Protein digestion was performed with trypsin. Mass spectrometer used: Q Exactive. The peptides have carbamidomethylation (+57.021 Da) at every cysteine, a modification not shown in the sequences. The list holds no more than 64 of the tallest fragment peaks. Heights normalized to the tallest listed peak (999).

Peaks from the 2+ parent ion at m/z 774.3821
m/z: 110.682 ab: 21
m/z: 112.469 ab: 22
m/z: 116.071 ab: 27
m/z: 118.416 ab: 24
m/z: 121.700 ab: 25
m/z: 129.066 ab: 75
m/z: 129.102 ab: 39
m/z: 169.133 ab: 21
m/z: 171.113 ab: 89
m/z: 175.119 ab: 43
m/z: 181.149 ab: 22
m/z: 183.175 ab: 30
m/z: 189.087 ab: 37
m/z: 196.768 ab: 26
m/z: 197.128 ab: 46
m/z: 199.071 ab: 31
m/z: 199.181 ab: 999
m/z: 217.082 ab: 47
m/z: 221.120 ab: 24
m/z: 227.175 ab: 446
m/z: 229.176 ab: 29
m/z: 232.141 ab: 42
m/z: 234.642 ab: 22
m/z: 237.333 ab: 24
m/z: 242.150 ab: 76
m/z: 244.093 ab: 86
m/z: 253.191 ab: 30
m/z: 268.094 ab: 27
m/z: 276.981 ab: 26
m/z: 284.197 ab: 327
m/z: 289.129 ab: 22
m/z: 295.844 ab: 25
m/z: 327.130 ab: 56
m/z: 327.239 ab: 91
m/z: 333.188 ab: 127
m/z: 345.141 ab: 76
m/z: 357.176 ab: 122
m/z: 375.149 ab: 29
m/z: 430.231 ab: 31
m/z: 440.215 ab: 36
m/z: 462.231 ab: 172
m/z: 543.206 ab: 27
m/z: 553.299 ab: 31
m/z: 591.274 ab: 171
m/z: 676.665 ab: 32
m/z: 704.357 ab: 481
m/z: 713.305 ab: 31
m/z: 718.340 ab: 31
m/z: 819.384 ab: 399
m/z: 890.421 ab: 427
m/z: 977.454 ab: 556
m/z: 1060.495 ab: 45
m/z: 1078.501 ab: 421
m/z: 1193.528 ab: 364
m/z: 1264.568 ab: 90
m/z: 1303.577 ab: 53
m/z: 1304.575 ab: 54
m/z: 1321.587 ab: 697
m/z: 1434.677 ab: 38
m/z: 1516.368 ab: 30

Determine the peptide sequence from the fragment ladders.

The precursor m/z of 774.3821 at charge 2+ translates to a neutral mass of 1546.750 Da.

y series, C-terminal end first, starting from the mass of water plus a proton (19.018):
y1 175.119: +156.101 = R
y2 232.141: +57.022 = G
y3 333.188: +101.047 = T
y4 462.231: +129.043 = E
y5 591.274: +129.043 = E
y6 704.357: +113.083 = L/I
y7 819.384: +115.027 = D
y8 890.421: +71.037 = A
y9 977.454: +87.033 = S
y10 1078.501: +101.047 = T
y11 1193.528: +115.027 = D
y12 1264.568: +71.040 = A
y13 1321.587: +57.019 = G
y14 1434.677: +113.090 = L/I
Spacing between the final y ion and MH+: 113.08 = L/I

b series, N-terminal end first, starting from the mass of a proton (1.007):
b2 227.175: +226.168 = perhaps L/I + L/I
b3 284.197: +57.022 = G

The peptide comes out as ILGADTSADLEETGR, calculated mass 1546.747 Da. These steps cannot tell L from I.

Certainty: 99%
Identified fragments: internal GA (129.07) | internal LG (171.11) | y1 (175.12) | internal TS (189.09) | internal DT-H2O (199.07) | a2 (199.18) | internal DT (217.08) | b2 (227.18) | y2 (232.14) | internal LGA (242.15) | internal GAD (244.09) | b3 (284.20) | y3 (333.19) | internal GADT (345.14) | internal LGAD (357.18) | internal ADTS (375.15) | y4 (462.23) | b6-H2O (553.30) | y5 (591.27) | y6 (704.36) | y7 (819.38) | y8 (890.42) | y9 (977.45) | y10-H2O (1060.50) | y10 (1078.50) | y11 (1193.53) | y12 (1264.57) | y13-H2O (1303.58) | y13-H2O 13C (1304.58) | y13 (1321.59) | y14 (1434.68)